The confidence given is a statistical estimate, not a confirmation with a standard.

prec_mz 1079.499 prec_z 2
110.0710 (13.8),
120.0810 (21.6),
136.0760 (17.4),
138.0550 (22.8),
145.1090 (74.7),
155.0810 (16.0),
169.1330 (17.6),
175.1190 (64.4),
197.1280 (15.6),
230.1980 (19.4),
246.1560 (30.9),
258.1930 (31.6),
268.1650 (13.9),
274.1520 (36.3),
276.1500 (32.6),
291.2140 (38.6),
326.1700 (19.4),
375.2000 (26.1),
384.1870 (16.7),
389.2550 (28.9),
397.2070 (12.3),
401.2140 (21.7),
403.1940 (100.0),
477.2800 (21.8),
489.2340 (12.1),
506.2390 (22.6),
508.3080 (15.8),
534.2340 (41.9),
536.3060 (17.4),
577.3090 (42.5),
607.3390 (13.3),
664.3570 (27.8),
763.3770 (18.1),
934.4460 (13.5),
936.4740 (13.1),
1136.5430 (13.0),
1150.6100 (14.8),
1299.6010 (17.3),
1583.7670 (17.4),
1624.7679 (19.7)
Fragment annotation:
136.0760	imm(Y)
145.1090	whole tag
169.1330	PV-28 internal
175.1190	y1
197.1280	PV internal
246.1560	a1
274.1520	b1
326.1700	PVE internal
375.2000	a2
389.2550	y3
403.1940	b2
489.2340	PVEY internal
506.2390	a3
534.2340	b3
763.3770	y6
1136.5430	y9
1299.6010	y10
1624.7679	y13
Suggested sequence: [+144.1021]-EEMPVEYMLEMQDITR, probability 99%
Mods: an iTRAQ 4-plex tag on the N-terminus; Share of listed intensity explained: 56%; Cleavages seen: 8 of 15; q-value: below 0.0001; Protein match: Beta-hexosaminidase subunit alpha (Hexa, P29416); Protein positions: 393-408; Taxon: Mus musculus; Precursor neutral mass: 2156.983 Da; Stretches of unproven order: P4-E6, M8-E10, M11-D13, I14-T15

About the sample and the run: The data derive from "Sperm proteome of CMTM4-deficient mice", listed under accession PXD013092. Material from Mus musculus was analysed. Sample details: material: sperm; itraq mix: Cmtm4 knockout and wild type. The protease here was trypsin. Instrument of acquisition: Q Exactive.